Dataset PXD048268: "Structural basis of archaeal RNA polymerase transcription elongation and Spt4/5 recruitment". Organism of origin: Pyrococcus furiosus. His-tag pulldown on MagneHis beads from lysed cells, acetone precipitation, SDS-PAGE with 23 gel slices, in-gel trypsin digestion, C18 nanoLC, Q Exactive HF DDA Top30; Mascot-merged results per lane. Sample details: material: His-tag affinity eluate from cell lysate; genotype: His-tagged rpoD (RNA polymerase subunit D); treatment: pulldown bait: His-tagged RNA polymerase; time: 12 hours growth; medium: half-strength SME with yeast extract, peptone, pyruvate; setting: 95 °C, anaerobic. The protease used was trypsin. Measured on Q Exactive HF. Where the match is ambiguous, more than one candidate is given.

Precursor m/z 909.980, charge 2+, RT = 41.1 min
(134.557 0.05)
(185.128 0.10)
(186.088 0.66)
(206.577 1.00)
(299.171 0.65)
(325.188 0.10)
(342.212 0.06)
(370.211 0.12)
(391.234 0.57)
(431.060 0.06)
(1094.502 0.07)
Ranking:
1. ANLALGDAM(ox)LNAASVPFK (prob. 60%)
Ions assigned:
* 391.234 = y3
* 186.088 = b2
* 299.171 = b3
* 370.211 = b4
* 342.212 = a4
* 185.128 = internal-LA